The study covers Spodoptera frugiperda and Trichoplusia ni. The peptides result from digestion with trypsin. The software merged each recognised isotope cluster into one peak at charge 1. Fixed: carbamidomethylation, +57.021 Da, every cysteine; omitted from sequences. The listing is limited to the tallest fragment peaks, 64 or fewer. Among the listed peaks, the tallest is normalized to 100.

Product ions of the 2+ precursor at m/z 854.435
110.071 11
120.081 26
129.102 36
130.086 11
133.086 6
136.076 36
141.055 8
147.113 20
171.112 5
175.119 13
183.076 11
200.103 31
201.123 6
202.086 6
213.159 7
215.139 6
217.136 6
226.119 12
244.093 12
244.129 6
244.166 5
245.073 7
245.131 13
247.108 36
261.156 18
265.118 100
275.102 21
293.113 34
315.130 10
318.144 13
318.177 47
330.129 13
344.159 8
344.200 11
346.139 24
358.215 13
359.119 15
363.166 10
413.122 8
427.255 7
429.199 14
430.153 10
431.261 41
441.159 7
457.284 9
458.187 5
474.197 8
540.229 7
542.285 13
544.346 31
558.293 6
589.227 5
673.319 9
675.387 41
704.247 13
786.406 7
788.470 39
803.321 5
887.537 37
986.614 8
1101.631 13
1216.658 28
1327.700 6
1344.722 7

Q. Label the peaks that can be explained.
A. 265.118: a2 | 318.177: y3 | 431.261: y4 | 675.387: y6 | 788.470: y7 | 887.537: y8 | 136.076: imm. Y | 129.102: y1-18 | 293.113: b2 | 544.346: y5 | 200.103: internal-AQ | 1216.658: y11 | 346.139: b3-18 | 275.102: b2-18 | 147.113: y1 | 261.156: y2 | 359.119: internal-QDD | 429.199: internal-DDVV | 358.215: internal-IML | 245.131: internal-IM | 704.247: b6-18 | 1101.631: y10 | 330.129: internal-DDV | 244.093: internal-QD | 344.200: internal-VIM | 130.086: y1-17 | 315.130: internal-AQD | 363.166: internal-YAQ | 457.284: internal-VIML | 474.197: b4-18 | 986.614: y9 | 213.159: internal-VI | 1344.722: y12 | 427.255: internal-DVVI | 1327.700: y12-17 | 244.129: y2-17 | 217.136: internal-IM-28 | 458.187: internal-QDDV | 171.112: internal-LG | 589.227: b5-18 | 803.321: b7-18

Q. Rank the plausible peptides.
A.
1) EYAQDDVVIMLLGNK - almost certain, 99%